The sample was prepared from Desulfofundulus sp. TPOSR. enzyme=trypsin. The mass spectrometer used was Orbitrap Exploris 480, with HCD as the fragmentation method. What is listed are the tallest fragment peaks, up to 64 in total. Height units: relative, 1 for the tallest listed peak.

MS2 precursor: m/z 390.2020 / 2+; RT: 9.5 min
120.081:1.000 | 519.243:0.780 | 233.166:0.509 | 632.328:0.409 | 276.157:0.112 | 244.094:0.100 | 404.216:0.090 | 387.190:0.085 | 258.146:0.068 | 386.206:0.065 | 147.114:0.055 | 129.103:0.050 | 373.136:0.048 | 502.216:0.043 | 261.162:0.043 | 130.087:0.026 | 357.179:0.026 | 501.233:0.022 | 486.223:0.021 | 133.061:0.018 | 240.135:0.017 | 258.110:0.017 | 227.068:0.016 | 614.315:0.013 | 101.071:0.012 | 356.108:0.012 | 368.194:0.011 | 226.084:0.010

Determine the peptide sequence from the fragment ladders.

Precursor m/z 390.2020 at 2+ works out to 778.389 Da neutral mass.

y ladder (C-terminus first), start = water + proton (19.018):
y1 147.114: +128.096 = K
y2 276.157: +129.043 = E
y? 404.216: +128.059 = maybe Q, or A + G; order not shown
y? 519.243: +115.027 = D
y? 632.328: +113.085 = L/I
Step from the last y ion to MH+: 147.07 = F

Together the steps give FLD[gap 128.059]EK, with each open stretch written as its mass. I and L are not distinguished.

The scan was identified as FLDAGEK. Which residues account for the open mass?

AG weighs 128.059, for the gap of 128.059.
Whole peptide: calculated 778.386 Da, measured 778.389.

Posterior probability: 0.99
Fragment annotation:
- 147.11: y1
- 276.16: y2
- 404.22: y4
- 519.24: y5
- 632.33: y6
- 261.16: b2
- 129.10: y1-H2O
- 130.09: y1-NH3
- 258.15: y2-H2O
- 386.21: y4-H2O
- 387.19: y4-NH3
- 501.23: y5-H2O
- 502.22: y5-NH3
- 614.32: y6-H2O
- 233.17: a2
- 244.09: internal-DAG
- 258.11: internal-AGE
- 357.18: internal-LDAG
- 373.14: internal-DAGE
- 120.08: immonium F